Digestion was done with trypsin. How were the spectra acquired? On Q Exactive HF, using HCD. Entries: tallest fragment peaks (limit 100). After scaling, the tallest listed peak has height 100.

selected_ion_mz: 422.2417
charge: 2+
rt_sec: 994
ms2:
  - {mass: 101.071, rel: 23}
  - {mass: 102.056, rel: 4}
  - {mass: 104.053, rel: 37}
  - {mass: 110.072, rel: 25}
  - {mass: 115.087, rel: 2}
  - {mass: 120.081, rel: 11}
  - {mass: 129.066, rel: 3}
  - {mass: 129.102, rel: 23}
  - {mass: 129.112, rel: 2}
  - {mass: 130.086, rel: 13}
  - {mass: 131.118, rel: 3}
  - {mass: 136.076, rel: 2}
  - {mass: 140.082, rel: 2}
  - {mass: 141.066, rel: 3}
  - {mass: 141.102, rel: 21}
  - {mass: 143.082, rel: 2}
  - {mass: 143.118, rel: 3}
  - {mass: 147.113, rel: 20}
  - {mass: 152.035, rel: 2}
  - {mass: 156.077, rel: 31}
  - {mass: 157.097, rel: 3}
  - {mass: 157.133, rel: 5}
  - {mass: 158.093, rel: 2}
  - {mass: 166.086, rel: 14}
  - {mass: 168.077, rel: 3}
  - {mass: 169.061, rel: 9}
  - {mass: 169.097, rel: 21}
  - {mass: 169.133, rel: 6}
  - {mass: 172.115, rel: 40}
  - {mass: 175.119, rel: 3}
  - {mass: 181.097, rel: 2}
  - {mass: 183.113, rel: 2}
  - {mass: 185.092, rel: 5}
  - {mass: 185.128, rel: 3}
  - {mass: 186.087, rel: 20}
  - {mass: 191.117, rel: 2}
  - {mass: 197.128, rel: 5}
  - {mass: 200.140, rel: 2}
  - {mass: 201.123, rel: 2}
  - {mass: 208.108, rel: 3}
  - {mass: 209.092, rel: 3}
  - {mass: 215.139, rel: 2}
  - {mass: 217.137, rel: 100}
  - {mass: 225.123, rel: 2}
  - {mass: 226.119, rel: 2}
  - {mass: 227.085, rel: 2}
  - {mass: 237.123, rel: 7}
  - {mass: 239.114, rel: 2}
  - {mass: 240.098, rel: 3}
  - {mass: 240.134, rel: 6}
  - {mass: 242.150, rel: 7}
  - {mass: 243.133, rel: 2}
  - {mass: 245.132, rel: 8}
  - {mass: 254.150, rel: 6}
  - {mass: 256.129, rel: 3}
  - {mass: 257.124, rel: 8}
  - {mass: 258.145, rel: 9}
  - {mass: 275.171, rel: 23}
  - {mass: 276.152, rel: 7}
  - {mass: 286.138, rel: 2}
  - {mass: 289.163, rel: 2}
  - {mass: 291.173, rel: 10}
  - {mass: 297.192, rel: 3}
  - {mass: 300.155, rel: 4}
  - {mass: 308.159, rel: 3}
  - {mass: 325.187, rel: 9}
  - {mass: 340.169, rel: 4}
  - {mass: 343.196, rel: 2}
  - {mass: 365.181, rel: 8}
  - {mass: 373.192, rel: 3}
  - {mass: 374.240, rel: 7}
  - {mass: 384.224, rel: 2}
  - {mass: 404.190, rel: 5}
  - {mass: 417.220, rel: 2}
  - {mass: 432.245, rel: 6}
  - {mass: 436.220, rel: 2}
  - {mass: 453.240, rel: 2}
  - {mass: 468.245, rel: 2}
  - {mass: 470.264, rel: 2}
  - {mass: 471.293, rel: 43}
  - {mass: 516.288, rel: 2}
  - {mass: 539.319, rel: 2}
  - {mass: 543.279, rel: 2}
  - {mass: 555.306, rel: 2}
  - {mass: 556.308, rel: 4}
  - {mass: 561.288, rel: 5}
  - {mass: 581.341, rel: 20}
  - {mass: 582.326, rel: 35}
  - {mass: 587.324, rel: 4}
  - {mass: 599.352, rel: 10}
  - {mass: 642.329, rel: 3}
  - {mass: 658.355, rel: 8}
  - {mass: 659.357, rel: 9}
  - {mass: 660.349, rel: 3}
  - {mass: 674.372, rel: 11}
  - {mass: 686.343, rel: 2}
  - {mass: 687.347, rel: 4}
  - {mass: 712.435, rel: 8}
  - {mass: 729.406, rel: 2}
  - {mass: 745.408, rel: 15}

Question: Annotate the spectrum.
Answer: [(101.071, "immonium Q"), (104.053, "immonium M"), (129.102, "y1-H2O"), (130.086, "y1-NH3"), (147.113, "y1"), (200.140, "y2-H2O"), (201.123, "y2-NH3"), (217.137, "a2"), (245.132, "b2"), (254.150, "int PVG"), (258.145, "y3-NH3"), (275.171, "y3"), (325.187, "int QPV"), (373.192, "b3"), (374.240, "y4"), (471.293, "y5"), (582.326, "y6-NH3"), (599.352, "y6"), (712.435, "y7")]

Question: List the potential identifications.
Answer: MIQPVGAK
Certainty: secure
Competing matches: none close

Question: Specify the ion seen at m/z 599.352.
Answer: m/z 599.352 = y6; the last 6 residues (QPVGAK), charge 1+.